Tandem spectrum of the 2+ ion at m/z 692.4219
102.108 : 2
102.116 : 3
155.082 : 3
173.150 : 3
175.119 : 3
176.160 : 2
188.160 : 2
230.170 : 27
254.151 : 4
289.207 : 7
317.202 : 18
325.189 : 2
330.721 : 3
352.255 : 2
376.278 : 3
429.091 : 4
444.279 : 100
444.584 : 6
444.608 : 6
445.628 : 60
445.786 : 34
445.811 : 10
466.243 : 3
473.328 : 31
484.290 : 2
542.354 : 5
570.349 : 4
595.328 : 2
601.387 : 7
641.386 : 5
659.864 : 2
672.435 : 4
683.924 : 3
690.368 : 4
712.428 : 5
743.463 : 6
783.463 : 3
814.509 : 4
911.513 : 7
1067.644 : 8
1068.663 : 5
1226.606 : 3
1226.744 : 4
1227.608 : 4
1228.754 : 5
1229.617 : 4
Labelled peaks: 376.28 [y1+ +K[TMT6plex]]; 473.33 [y2+ +P]; 601.39 [y3+ +Q]; 672.44 [y4+ +A]; 743.46 [y5+ +A]; 814.51 [y6+ +A]; 1067.64 [y9+ +PGV]; 317.20 [b1+ +[TMT6plex]-S]; 570.35 [b4+ +PGV]; 641.39 [b5+ +A]; 712.43 [b6+ +A]; 783.46 [b7+ +A]; 911.51 [b8+ +Q]; 289.21 [a1+]; 542.35 [a4+]; 683.92 [precursor-NH3++]; 254.15 [PGV internal]; 325.19 [PGVA internal]; 230.17 [tag ion]
Candidates:
1) [TMT6plex]-SPGVAAAQPK[TMT6plex] (prob. 0.99)
Molecular formula: C56[13C]8H108N14[15N]2O17
Bond coverage: 7 of 9
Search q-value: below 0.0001
From protein: Electrogenic aspartate/glutamate antiporter SLC25A12, mitochondrial (Slc25a12, F1LX07)
Neutral mass: 1382.829 Da

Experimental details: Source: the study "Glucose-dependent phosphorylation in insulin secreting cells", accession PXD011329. This one is from Rattus norvegicus. The sample: strain: INS-1E; material: cell lysate; medium: Krebs-Ringer bicarbonate HEPES buffer; multiplexed conditions: high glucose 16.7 mM and low glucose 2.5 mM at 5, 30 and 60 min. Proteolysis was carried out with trypsin. Instrument for these spectra: LTQ Orbitrap Elite.